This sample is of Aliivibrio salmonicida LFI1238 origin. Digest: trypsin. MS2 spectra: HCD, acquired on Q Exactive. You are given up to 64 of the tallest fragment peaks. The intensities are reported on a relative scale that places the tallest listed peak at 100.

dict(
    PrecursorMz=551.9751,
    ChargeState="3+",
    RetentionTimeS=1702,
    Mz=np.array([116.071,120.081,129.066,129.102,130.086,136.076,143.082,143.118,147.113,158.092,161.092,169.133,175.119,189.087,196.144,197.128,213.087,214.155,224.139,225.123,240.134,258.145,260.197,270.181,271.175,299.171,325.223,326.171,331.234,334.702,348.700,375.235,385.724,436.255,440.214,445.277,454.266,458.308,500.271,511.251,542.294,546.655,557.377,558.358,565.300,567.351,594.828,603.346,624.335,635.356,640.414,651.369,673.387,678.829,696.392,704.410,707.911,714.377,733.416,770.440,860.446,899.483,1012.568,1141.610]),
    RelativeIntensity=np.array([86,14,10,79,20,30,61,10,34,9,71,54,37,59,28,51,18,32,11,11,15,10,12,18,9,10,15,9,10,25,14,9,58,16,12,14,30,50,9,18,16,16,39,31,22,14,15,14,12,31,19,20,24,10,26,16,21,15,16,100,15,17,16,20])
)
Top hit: STPVKEIEPDLNALK (confident, 99%)
Modified residues: none
Chemical formula: C73H124N18O25
Calculated monoisotopic mass: 1652.8985 Da
Error: +3.0 ppm
Protein match: Outer membrane assembly protein (VSAL_I2229, B6EIY8)
Residues: 418-432
Measured neutral mass: 1652.903 Da
Annotation:
129.102,y1-H2O
130.086,y1-NH3
147.113,y1
161.092,a2
189.087,b2
258.145,a3
260.197,y2
299.171,internal-LNA
325.223,internal-PVK
326.171,internal-PDL
331.234,y3
385.724,y7^2
440.214,internal-PDLN
445.277,y4
454.266,internal-PVKE
500.271,internal-KEIE
511.251,internal-PDLNA
558.358,y5
567.351,internal-PVKEI
624.335,b6-H2O
635.356,y11^2
673.387,y6
696.392,internal-PVKEIE
733.416,y13^2
770.440,y7
899.483,y8
1012.568,y9
1141.610,y10